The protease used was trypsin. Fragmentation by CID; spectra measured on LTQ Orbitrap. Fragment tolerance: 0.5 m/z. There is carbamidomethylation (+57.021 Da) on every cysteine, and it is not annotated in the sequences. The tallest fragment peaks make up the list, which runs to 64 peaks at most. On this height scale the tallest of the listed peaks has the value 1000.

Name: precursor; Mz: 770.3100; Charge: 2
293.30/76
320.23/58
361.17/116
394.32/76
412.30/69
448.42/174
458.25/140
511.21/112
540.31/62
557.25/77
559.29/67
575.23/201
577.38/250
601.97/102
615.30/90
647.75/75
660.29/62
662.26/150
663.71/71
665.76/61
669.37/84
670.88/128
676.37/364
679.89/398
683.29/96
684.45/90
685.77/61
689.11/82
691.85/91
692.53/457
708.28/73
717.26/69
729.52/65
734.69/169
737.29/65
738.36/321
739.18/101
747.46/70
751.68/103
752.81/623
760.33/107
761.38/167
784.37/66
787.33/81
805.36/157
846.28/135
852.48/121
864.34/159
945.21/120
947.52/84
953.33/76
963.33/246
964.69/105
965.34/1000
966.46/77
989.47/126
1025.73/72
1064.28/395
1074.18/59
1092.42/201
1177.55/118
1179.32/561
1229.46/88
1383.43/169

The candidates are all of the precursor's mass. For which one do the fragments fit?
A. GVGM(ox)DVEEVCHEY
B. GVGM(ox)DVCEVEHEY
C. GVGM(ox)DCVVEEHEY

Answer B: GVGM(ox)DVCEVEHEY. The matched b and y ions number 13 for A, 18 for B and 14 for C.

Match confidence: confident
Ions assigned: 577.38 = y4 | 676.37 = y5 | 805.36 = y6 | 965.34 = y7 | 1064.28 = y8 | 1179.32 = y9 | 663.71 = y10²⁺ | 1383.43 = y11 | 692.53 = y11²⁺ | 361.17 = b4 | 575.23 = b6 | 864.34 = b8 | 963.33 = b9 | 1092.42 = b10 | 1229.46 = b11 | 615.30 = b11²⁺ | 679.89 = b12²⁺ | 559.29 = y4-H2O | 787.33 = y6-H2O | 394.32 = y6-H2O²⁺ | 458.25 = b5-H2O | 557.25 = b6-H2O | 717.26 = b7-H2O | 846.28 = b8-H2O | 761.38 = precursor-H2O²⁺ | 966.46 = y7 iso1